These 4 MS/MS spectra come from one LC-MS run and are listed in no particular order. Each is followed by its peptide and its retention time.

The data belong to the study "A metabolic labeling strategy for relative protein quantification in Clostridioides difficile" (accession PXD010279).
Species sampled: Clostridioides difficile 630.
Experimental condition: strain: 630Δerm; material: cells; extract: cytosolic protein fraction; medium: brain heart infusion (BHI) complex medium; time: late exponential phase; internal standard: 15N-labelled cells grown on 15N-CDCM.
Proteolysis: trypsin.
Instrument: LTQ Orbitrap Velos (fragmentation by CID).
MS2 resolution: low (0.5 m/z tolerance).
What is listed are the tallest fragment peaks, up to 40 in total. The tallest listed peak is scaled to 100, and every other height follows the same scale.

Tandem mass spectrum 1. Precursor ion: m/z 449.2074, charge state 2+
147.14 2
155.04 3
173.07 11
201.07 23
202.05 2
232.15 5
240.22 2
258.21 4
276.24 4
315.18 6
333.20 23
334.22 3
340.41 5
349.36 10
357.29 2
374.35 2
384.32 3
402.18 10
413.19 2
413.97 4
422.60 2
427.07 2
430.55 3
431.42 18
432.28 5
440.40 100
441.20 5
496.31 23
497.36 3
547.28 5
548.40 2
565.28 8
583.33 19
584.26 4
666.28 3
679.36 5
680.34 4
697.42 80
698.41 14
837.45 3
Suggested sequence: AENSYTGR 99%
Fragment matches: y2 +GR = 232.15, y3 +T = 333.20, y4 +Y = 496.31, y5 +S = 583.33, y6 +N = 697.42, y6++ = 349.36, b2 +AE = 201.07, b4 +NS = 402.18, b5 +Y = 565.28, b6 +T = 666.28, y6-H2O = 679.36, b4-H2O = 384.32, b5-H2O = 547.28, a2 = 173.07, parent-H2O++ = 440.40, y4 13C = 497.36, b5-H2O 13C = 548.40, y5 13C = 584.26, y6 13C = 698.41
Retention time: 14.0 min

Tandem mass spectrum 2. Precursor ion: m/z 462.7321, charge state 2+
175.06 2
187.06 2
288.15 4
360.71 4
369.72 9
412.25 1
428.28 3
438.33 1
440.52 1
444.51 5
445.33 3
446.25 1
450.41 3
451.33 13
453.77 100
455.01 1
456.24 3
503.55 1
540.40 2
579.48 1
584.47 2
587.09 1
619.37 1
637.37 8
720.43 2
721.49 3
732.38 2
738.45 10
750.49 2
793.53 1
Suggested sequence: ADTWYLR 99%
Fragment matches: y3 +YLR = 451.33, y4 +W = 637.37, y5 +T = 738.45, y5++ = 369.72, b6 = 750.49, y5-H2O = 720.43, y5-NH3 = 721.49, y5-H2O++ = 360.71, b4-H2O = 456.24, parent-H2O++ = 453.77
Retention time: 47.8 min

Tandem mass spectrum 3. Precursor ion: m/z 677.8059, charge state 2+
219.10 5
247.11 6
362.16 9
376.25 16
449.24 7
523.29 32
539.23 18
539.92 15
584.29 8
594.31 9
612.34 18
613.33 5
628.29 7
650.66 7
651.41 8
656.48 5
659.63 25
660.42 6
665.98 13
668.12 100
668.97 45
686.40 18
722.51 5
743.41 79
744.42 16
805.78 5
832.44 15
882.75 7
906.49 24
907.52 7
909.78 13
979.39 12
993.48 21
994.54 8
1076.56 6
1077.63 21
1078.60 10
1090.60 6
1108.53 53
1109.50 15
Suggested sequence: VFDSYGYFGSGR 99%
Fragment matches: y4 = 376.25, y5 +F = 523.29, y6 +Y = 686.40, y7 +G = 743.41, y8 +Y = 906.49, y9 +S = 993.48, y10 +D = 1108.53, y11++ +F = 628.29, b2 +VF = 247.11, b3 +D = 362.16, b4 +S = 449.24, b5 +Y = 612.34, b7 +GY = 832.44, b8 +F = 979.39, y10-H2O = 1090.60, b5-H2O = 594.31, b6-H2O = 651.41, a2 = 219.10, a5 = 584.29, b5 13C = 613.33, y7 13C = 744.42, y8 13C = 907.52, y9 13C = 994.54, y10 13C = 1109.50
Retention time: 56.5 min

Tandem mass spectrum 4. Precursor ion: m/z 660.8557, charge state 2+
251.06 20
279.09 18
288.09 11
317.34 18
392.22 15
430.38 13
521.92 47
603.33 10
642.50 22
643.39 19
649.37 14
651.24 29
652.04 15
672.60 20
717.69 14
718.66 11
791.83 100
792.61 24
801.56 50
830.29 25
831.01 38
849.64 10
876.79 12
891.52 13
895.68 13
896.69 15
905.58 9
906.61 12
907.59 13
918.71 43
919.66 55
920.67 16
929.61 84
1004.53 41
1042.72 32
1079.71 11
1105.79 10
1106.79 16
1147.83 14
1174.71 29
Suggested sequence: DYIQEEILGLK 99%
Fragment matches: y3 +GLK = 317.34, y4 +L = 430.38, y6 +EI = 672.60, y7 +E = 801.56, y8 +Q = 929.61, y9 +I = 1042.72, y9++ = 521.92, y10++ +Y = 603.33, b2 +DY = 279.09, b3 +I = 392.22, b5 +QE = 649.37, b7 +EI = 891.52, b8 +L = 1004.53, b10 +GL = 1174.71, a2 = 251.06
Retention time: 70.3 min